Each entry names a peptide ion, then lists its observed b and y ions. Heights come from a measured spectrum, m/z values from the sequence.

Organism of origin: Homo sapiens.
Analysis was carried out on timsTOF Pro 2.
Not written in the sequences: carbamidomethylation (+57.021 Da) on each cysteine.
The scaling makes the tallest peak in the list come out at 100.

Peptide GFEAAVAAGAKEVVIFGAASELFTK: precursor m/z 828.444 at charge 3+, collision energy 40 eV
<peaks>
peak 405.1768 82.37 (b4)
peak 476.2140 34.64 (b5)
peak 508.3130 50.34 (y4)
peak 551.7800 63.38 (b12++)
peak 575.2824 52.93 (b6)
peak 592.3215 45.09 (y11++)
peak 601.3142 100.00 (b13++)
peak 646.3195 30.71 (b7)
peak 717.3566 33.98 (b8)
peak 724.3876 24.84 (y6)
peak 795.4247 39.87 (y7)
peak 845.4152 25.49 (b10)
peak 866.4618 27.44 (y8)
peak 919.5065 41.82 (y18++)
peak 923.4833 42.48 (y9)
peak 955.0251 50.98 (y19++)
peak 1004.5593 9.15 (y20++)
peak 1040.0779 37.26 (y21++)
peak 1070.5516 58.84 (y10)
peak 1102.5527 17.65 (b12)
peak 1140.1177 28.10 (y23++)
peak 1183.6357 56.20 (y11)
peak 1201.6212 19.60 (b13)
peak 1282.7042 47.71 (y12)
peak 1300.6896 49.68 (b14)
peak 1413.7737 47.71 (b15)
</peaks>

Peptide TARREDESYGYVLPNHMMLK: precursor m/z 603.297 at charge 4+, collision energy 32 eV
<peaks>
peak 260.1969 21.00 (y2)
peak 329.1932 28.39 (b3)
peak 330.1720 24.60 (y5++)
peak 365.1855 25.00 (b6++)
peak 387.1935 16.39 (y6++)
peak 391.2374 29.00 (y3)
peak 435.7198 56.79 (y7++)
peak 473.2229 20.00 (b8++)
peak 485.2943 8.60 (b4)
peak 492.2619 32.59 (y8++)
peak 522.2778 8.40 (y4)
peak 554.7545 18.40 (b9++)
peak 583.2653 23.80 (b10++)
peak 614.3369 20.61 (b5)
peak 651.8385 16.39 (y11++)
peak 659.3367 17.00 (y5)
peak 664.7969 100.00 (b11++)
peak 714.3311 77.59 (b12++)
peak 733.3702 8.00 (y12++)
peak 770.8732 30.20 (b13++)
peak 773.3797 21.80 (y6)
peak 858.4064 13.40 (b7)
peak 870.4324 19.40 (y7)
peak 876.4210 30.81 (b15++)
peak 983.5165 13.60 (y8)
peak 1082.5850 8.60 (y9)
peak 1245.6482 11.20 (y10)
peak 1328.5865 2.00 (b11)
peak 1427.6550 4.40 (b12)
</peaks>

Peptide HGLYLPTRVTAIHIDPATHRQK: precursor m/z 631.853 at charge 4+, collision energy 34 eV
<peaks>
peak 308.1717 55.08 (b3)
peak 335.1932 40.28 (y5++)
peak 419.2381 80.57 (y7++)
peak 469.7640 74.56 (b8++)
peak 533.2936 54.15 (y9++)
peak 568.3314 35.64 (y4)
peak 569.8220 56.49 (b10++)
peak 584.3191 19.91 (b5)
peak 605.3406 62.06 (b11++)
peak 661.8826 100.00 (b12++)
peak 669.3791 29.64 (y5)
peak 730.4120 51.37 (b13++)
peak 740.4162 46.75 (y6)
peak 786.9541 43.07 (b14++)
peak 837.4689 96.29 (y7)
peak 844.4676 12.96 (b15++)
peak 928.5125 45.36 (b17++)
peak 952.4959 35.18 (y8)
peak 979.0363 33.79 (b18++)
peak 1037.5891 15.28 (b9)
peak 1065.5800 26.86 (y9)
peak 1202.6389 20.84 (y10)
peak 1209.6738 46.29 (b11)
peak 1322.7579 31.03 (b12)
</peaks>

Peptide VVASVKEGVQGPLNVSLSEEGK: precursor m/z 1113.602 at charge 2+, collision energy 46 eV
<peaks>
peak 662.3356 82.96 (y6)
peak 713.4192 100.00 (b7)
peak 1172.6157 28.42 (y11)
peak 1229.6372 59.08 (y12)
peak 1264.7260 62.50 (b13)
</peaks>

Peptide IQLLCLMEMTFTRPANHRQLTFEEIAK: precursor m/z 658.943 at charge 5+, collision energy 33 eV
<peaks>
peak 242.1499 100.00 (b2)
peak 355.2340 60.60 (b3)
peak 460.2766 34.03 (y4)
peak 468.3181 31.54 (b4)
peak 628.3487 32.37 (b5)
peak 686.3726 49.39 (y11++)
peak 736.3876 22.41 (y6)
peak 741.4327 40.26 (b6)
peak 743.3940 51.46 (y12++)
peak 827.4390 57.67 (y14++)
peak 872.4733 32.37 (b7)
peak 905.4896 16.19 (y15++)
peak 950.5193 41.09 (y8)
peak 1001.5158 24.90 (b8)
peak 1078.5779 23.24 (y9)
</peaks>

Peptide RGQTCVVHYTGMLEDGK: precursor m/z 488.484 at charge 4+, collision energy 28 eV
<peaks>
peak 204.1343 21.85 (y2)
peak 319.1612 49.17 (y3)
peak 342.1884 39.09 (b3)
peak 351.6712 58.40 (b6++)
peak 443.2361 48.73 (b4)
peak 448.2038 54.64 (y4)
peak 469.7349 54.64 (b8++)
peak 507.2340 38.65 (y9++)
peak 551.2665 44.12 (b9++)
peak 561.2878 34.86 (y5)
peak 575.7635 44.12 (y10++)
peak 601.7904 50.00 (b10++)
peak 603.2668 44.12 (b5)
peak 625.2977 65.97 (y11++)
peak 630.3011 100.00 (b11++)
peak 692.3284 36.55 (y6)
peak 695.8214 34.86 (b12++)
peak 702.3351 36.55 (b6)
peak 749.3498 31.10 (y7)
peak 752.3634 70.17 (b13++)
peak 754.8472 36.55 (y13++)
peak 801.4036 38.23 (b7)
peak 850.3975 35.72 (y8)
peak 869.4004 22.69 (y15++)
peak 938.4625 24.79 (b8)
peak 1013.4608 44.95 (y9)
peak 1150.5198 16.38 (y10)
</peaks>

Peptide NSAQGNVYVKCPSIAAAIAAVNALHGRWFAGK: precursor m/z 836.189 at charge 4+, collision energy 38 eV
<peaks>
peak 202.0822 39.53 (b2)
peak 273.1194 32.71 (b3)
peak 275.1714 8.12 (y3)
peak 401.1779 30.64 (b4)
peak 422.2398 2.62 (y4)
peak 458.1994 33.50 (b5)
peak 531.2723 31.42 (b10++)
peak 608.3191 30.10 (y5)
peak 611.2877 38.21 (b11++)
peak 628.8360 30.88 (y11++)
peak 671.3107 13.61 (b7)
peak 678.3702 25.39 (y12++)
peak 713.8887 32.71 (y13++)
peak 749.4073 27.22 (y14++)
peak 759.8721 29.32 (b14++)
peak 795.3907 26.95 (b15++)
peak 805.9493 37.96 (y15++)
peak 821.4417 14.92 (y7)
peak 830.9092 25.66 (b16++)
peak 841.4679 20.95 (y16++)
peak 866.4278 23.03 (b17++)
peak 876.9865 69.09 (y17++)
peak 912.5050 100.00 (y18++)
peak 933.4424 9.42 (b9)
peak 958.5006 25.39 (y8)
peak 969.0471 36.65 (y19++)
peak 994.0069 19.37 (b20++)
peak 1012.5630 16.24 (y20++)
peak 1061.0895 20.95 (y21++)
peak 1071.5847 17.27 (y9)
peak 1141.1047 5.76 (y22++)
peak 1142.6218 28.00 (y10)
peak 1205.1522 31.67 (y23++)
peak 1221.5681 30.64 (b11)
peak 1254.6864 23.03 (y24++)
peak 1256.6647 17.02 (y11)
peak 1261.1526 19.63 (b25++)
peak 1355.7332 5.24 (y12)
peak 1405.6528 16.49 (b13)
</peaks>